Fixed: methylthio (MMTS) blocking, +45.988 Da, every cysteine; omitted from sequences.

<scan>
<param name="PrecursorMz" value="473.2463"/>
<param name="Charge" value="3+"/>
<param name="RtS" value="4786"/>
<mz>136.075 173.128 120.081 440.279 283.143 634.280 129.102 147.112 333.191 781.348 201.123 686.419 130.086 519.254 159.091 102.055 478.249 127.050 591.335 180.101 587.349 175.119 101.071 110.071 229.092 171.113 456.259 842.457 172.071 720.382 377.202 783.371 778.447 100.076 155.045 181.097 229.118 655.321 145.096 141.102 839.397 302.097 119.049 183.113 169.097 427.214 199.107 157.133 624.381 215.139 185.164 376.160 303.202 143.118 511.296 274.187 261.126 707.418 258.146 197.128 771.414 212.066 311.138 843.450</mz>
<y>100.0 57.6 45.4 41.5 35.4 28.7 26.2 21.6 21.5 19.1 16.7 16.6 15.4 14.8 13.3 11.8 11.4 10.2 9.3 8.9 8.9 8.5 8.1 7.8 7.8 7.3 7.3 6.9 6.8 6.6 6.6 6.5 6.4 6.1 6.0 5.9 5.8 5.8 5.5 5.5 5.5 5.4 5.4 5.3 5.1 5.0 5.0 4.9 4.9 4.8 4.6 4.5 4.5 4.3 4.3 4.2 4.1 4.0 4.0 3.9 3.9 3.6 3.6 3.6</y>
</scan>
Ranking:
1. TVNNFAM[Oxidation]LAHGVK: 99%
PTMs: oxidation on M7
Elemental formula: C62H100N18O18S
Precursor mass error: -0.9 ppm
Share of listed intensity explained: 30%
Measured neutral mass: 1416.717 Da
Peak labels:
- imm. H, 110.071
- imm. F, 120.081
- y1-H2O, 129.102
- y1-NH3, 130.086
- y1, 147.112
- a2, 173.128
- b2-H2O, 183.113
- b2, 201.123
- y3, 303.202
- NNF internal, 376.160
- y5, 511.296
- y6, 624.381
- y7-CH4SO, 707.418
- y7, 771.414
- y8, 842.457

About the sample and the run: organism=Saccharomyces cerevisiae. Sample conditions: material: whole cell lysate, affinity pulldown eluate; medium: YPD; time: mid-exponential phase. The proteins had been digested by trypsin. Spectra were acquired on Q Exactive.